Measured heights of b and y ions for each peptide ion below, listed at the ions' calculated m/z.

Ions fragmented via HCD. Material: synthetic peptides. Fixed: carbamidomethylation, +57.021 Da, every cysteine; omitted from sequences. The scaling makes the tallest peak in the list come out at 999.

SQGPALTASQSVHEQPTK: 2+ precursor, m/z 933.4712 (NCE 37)
147.113 160 y1
216.098 360 b2
248.160 70 y2
273.119 150 b3
345.213 699 y3
441.209 70 b5
473.272 80 y4
554.293 60 b6
602.314 290 y5
739.373 679 y6
825.926 60 y16++
838.442 180 y7
925.474 350 y8
1053.532 220 y9
1140.564 569 y10
1211.601 629 y11
1312.649 999 y12
1425.733 200 y13
1496.770 50 y14
1521.729 50 b15
1593.823 40 y15

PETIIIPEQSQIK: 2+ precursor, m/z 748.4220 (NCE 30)
147.113 10 y1
227.103 260 b2
260.197 10 y2
328.150 360 b3
388.255 10 y3
415.224 10 y7++
441.234 320 b4
475.287 50 y4
554.318 280 b5
603.346 50 y5
667.403 90 b6
732.389 20 y6
829.441 999 y7
942.525 400 y8
1055.609 300 y9
1168.694 80 y10
1269.741 130 y11
1398.784 20 y12

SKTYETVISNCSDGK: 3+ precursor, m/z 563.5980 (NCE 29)
147.113 220 y1
204.134 120 y2
216.134 70 b2
319.161 50 y3
355.671 30 b6++
405.206 40 b7++
406.193 110 y4
440.695 90 y8++
490.229 30 y9++
566.224 210 y5
609.288 110 b5
642.300 50 b11++
680.267 290 y6
710.336 250 b6
767.299 999 y7
809.404 500 b7
880.383 440 y8
922.488 50 b8
979.451 40 y9

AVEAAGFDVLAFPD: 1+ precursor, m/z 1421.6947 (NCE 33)
171.113 280 b2
231.098 390 y2
300.155 679 b3
371.193 839 b4
378.166 130 y3
442.230 779 b5
499.251 440 b6
646.320 509 b7
761.346 999 b8
860.415 519 b9
973.499 230 b10
1044.536 90 b11

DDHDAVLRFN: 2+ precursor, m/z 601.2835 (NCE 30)
133.061 80 y1
368.120 420 b3
436.230 160 y3
461.723 260 b8++
483.147 480 b4
486.257 999 y8++
535.257 190 b9++
543.770 270 y9++
549.314 360 y4
554.184 320 b5
648.383 270 y5
653.253 210 b6
719.420 729 y6
766.337 60 b7
834.447 839 y7

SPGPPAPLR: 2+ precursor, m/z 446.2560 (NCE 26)
175.119 50 y1
185.092 210 b2
242.114 110 b3
277.176 50 y5++
325.703 809 y6++
339.166 50 b4
354.214 120 y7++
385.256 90 y3
402.740 360 y8++
456.293 70 y4
507.256 20 b6
553.346 999 y5
650.398 250 y6
707.420 649 y7
717.393 10 b8

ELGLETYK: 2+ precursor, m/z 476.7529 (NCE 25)
147.113 100 y1
243.134 90 b2
300.155 40 b3
310.176 120 y2
327.179 40 y5++
355.690 80 y6++
411.224 270 y3
412.232 80 y7++
540.266 829 y4
653.350 90 y5
710.372 999 y6
823.456 30 y7

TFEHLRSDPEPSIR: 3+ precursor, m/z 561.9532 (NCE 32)
175.119 100 y1
236.648 60 y4++
249.123 200 b2
349.695 40 y6++
375.235 30 y3
378.166 20 b3
392.709 30 b6++
436.225 110 b7++
472.288 529 y4
493.738 539 b8++
515.225 40 b4
528.775 90 y9++
542.265 30 b9++
585.317 200 y10++
601.330 30 y5
606.786 70 b10++
628.309 10 b5
653.847 470 y11++
698.383 999 y6
718.368 829 y12++
791.902 150 y13++
900.442 20 y8
986.469 70 b8
1212.564 10 b10

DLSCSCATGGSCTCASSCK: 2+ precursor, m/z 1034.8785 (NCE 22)
147.113 40 y1
229.118 40 b2
307.143 130 y2
316.150 40 b3
394.175 200 y3
476.181 60 b4
481.208 300 y4
552.245 140 y5
563.213 60 b5
712.275 180 y6
723.244 80 b6
753.776 40 y14++
794.281 200 b7
797.292 70 y15++
813.323 160 y7
877.307 480 y16++
895.328 240 b8
920.823 669 y17++
952.350 100 b9
973.354 230 y8
977.365 30 y18++
1009.371 70 b10
1060.386 230 y9
1096.403 60 b11
1117.407 330 y10
1174.429 999 y11
1256.434 40 b12
1275.476 699 y12
1346.513 380 y13
1357.482 40 b13
1506.544 250 y14
1517.512 50 b14
1588.549 80 b15
1593.576 240 y15
1675.582 60 b16
1753.607 30 y16
1762.614 30 b17
1840.639 20 y17

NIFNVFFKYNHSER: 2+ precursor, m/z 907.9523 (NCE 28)
175.119 125 y1
228.134 437 b2
375.203 250 b3
391.194 125 y3
489.246 250 b4
528.253 62 y4
588.314 375 b5
642.295 187 y5
720.855 187 y11++
735.382 125 b6
794.389 999 y12++
805.359 437 y6
882.451 62 b7
933.454 375 y7
1080.522 562 y8
1227.591 999 y9
1326.659 250 y10
1424.711 62 b11
1440.702 250 y11
1587.770 250 y12